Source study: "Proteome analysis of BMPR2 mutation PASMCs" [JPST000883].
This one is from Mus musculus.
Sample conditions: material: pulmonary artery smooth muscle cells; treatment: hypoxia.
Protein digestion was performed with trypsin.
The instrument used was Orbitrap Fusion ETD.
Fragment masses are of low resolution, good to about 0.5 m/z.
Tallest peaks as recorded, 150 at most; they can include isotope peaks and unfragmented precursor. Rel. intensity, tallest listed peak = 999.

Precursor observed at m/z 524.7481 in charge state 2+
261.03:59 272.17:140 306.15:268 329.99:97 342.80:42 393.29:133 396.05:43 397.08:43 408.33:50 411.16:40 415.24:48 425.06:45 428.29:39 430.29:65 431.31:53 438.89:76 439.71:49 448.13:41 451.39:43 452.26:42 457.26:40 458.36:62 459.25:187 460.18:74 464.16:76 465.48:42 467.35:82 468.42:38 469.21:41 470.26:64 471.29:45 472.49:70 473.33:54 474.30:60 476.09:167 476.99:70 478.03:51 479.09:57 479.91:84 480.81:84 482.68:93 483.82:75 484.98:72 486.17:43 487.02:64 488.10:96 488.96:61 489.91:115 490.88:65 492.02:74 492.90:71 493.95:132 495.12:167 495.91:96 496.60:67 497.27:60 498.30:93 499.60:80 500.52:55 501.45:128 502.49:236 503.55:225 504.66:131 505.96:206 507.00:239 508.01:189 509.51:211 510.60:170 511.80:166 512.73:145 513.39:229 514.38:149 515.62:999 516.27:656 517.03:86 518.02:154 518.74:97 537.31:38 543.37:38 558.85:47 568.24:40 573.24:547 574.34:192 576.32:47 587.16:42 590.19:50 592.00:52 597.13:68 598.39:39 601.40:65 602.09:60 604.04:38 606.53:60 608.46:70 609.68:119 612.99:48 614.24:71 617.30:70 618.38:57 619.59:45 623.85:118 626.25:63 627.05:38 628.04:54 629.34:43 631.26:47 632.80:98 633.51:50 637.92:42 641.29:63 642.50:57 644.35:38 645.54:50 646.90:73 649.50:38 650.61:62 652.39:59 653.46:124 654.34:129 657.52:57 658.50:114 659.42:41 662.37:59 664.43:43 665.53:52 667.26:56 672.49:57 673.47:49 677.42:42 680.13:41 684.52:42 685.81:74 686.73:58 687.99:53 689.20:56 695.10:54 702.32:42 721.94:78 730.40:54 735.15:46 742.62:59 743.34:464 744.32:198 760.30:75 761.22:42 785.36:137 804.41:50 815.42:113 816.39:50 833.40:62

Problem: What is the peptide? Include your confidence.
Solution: QSMEPGFPR
Estimated confidence: secure
Runners-up: none close

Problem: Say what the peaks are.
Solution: y2 (272.17); b3-NH3 (329.99); b4 or y4 (476.09); precursor-H2O^2 (515.62); y5 (573.24); y5 iso1 (574.34); y6 (702.32)